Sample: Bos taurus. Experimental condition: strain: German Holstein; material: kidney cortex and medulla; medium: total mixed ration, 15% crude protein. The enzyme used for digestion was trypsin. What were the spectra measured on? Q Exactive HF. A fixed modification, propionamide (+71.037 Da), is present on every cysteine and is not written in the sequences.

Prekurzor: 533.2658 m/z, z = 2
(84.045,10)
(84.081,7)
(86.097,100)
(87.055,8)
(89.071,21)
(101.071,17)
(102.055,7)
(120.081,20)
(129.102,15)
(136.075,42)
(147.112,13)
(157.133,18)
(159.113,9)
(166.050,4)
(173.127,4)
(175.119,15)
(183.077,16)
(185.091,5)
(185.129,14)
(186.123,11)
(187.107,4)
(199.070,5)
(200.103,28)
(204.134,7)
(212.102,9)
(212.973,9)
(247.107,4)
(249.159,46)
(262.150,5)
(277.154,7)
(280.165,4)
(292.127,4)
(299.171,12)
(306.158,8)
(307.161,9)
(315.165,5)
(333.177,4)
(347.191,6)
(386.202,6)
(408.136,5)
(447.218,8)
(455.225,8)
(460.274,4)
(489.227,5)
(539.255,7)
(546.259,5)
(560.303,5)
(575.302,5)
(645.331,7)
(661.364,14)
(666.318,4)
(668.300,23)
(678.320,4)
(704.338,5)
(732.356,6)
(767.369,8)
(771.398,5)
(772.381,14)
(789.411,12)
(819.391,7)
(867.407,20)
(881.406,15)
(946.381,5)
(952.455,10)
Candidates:
1. LANVENYSR 90%
Modifications: none
Monoisotopic mass: 1064.5251 Da
Intensity explained: 39%
Cleavages seen: 7 of 8
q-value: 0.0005
Neutral mass: 1064.517 Da
Fragment matches: immonium E-H2O 84.045; immonium L/I 86.097; immonium N 87.055; immonium E 102.055; immonium Y 136.075; a2 157.133; y1 175.119; b2 185.129; y2 262.150; b3 299.171; y4 539.255; y5 668.300; y6 767.369; y7 881.406; y8 952.455